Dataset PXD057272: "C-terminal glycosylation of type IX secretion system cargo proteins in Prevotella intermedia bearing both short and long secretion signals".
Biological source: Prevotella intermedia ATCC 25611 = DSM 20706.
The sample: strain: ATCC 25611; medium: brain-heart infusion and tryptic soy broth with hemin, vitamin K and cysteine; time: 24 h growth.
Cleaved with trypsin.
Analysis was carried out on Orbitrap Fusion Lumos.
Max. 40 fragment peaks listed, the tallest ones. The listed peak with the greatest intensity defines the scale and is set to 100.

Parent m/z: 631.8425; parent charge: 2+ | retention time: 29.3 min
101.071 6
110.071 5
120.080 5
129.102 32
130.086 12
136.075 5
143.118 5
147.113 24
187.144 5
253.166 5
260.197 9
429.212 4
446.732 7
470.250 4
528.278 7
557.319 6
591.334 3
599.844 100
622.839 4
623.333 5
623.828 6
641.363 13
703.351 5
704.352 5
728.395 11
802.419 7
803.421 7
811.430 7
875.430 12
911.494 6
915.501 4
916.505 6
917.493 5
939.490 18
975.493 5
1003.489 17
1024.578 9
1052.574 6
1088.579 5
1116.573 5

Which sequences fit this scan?
* LREEISM(+15.99)QIK	very high, 99%

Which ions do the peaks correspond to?
101.07 Imm-Q, 129.10 y1-H2O, 130.09 y1-NH3, 147.11 y1, 253.17 b2-NH3, 260.20 y2, 429.21 b7-H2O^2+, 528.28 b4, 599.84 precursor-CH4SO^2+, 622.84 precursor-H2O^2+, 623.33 precursor-NH3^2+, 641.36 b5, 728.40 b6, 811.43 b7-CH4SO, 875.43 b7, 939.49 b8-CH4SO, 975.49 a8, 1003.49 b8, 1052.57 b9-CH4SO, 1088.58 a9, 1116.57 b9